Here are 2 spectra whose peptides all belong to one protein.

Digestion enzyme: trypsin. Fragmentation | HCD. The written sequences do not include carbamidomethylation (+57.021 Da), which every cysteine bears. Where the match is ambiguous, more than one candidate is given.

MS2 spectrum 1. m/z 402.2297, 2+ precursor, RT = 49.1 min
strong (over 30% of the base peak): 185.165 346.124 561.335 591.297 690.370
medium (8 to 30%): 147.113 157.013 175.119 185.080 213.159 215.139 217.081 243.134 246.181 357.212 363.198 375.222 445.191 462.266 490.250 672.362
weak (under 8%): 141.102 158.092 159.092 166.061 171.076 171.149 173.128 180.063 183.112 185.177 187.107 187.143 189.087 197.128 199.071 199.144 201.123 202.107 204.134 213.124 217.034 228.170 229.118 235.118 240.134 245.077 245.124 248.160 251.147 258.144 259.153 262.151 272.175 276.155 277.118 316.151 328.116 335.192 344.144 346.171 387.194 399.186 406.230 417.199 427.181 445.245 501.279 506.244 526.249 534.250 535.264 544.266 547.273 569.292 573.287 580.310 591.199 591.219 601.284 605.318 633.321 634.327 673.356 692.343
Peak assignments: 147.11: y1 +K, 246.18: y2 +V, 375.22: y3 +E, 490.25: y4 +D, 591.30: y5 +T, 690.37: y6 +V, 213.16: b2 +LV, 228.17: y2-H2O, 357.21: y3-H2O, 573.29: y5-H2O, 672.36: y6-H2O, 185.17: a2, 173.13: int(VT-CO), 183.11: int(VT-H2O), 189.09: int(TD-CO), 199.07: int(TD-H2O), 201.12: int(VT), 217.08: int(TD), 229.12: int(EV), 245.08: int(DE), 316.15: int(VTD), 328.12: int(TDE-H2O), 344.14: int(DEV), 346.12: int(TDE), 445.19: int(VTDE)
Peptide matches:
* LVTDEVK (99%)

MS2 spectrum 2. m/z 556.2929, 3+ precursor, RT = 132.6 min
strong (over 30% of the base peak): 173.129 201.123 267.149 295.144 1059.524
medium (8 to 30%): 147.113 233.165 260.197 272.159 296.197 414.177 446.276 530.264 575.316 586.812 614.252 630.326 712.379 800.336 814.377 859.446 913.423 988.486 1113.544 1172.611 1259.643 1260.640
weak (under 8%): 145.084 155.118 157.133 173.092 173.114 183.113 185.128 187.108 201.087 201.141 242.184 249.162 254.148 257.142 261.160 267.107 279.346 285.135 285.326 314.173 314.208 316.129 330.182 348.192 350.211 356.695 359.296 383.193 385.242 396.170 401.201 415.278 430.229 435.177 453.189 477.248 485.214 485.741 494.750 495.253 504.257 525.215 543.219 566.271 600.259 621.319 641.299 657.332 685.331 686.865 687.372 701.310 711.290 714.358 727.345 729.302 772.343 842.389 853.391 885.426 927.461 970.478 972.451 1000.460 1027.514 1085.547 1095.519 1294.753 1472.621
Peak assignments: 147.11: y1 +K, 260.20: y2 +L, 446.28: y3 +W, 575.32: y4 +E, 712.38: y5 +H, 356.70: y5 2+, 859.45: y6 +F, 430.23: y6 2+, 988.49: y7 +E, 494.75: y7 2+, 1059.52: y8 +A, 530.26: y8 2+, 1172.61: y9 +L, 586.81: y9 2+, 1259.64: y10 +S, 630.33: y10 2+, 686.87: y11 2+ +L, 295.14: b2 +FF, 495.25: b4 +LS, 970.48: y7-H2O, 485.74: y7-H2O 2+, 621.32: y10-H2O 2+, 477.25: b4-H2O, 267.15: a2, 157.13: int(LA-CO), 173.09: int(AE-CO), 173.13: int(LS-CO), 183.11: int(LS-H2O), 185.13: int(LA), 201.09: int(AE), 201.12: int(LS), 233.17: int(FL-CO), 254.15: int(SLA-H2O), 257.14: int(FH-CO), 261.16: int(FL), 267.11: int(HE), 272.16: int(SLA), 285.14: int(FH), 296.20: int(LSL-H2O), 314.17: int(LAE), 314.21: int(LSL), 316.13: int(EW), 330.18: int(FLS-H2O), 348.19: int(FLS), 385.24: int(LSLA), 396.17: int(EFH-H2O), 401.20: int(SLAE), 414.18: int(EFH), 435.18: int(HEW-H2O), 453.19: int(HEW), 485.21: int(AEFH), 543.22: int(EFHE), 566.27: int(HEWL), 600.26: int(FHEW), 687.37: y11 2+ isotope, 1260.64: y10 isotope
Peptide matches:
* FFLSLAEFHEWLK (99%)

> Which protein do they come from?
Uncharacterized protein (Bd2223, Q6ML03, Bdellovibrio bacteriovorus).

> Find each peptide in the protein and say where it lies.
FFLSLAEFHEWLK (32-44), LVTDEVK (383-389).

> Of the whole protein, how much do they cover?
Out of 529 residues, 20; that is 4%.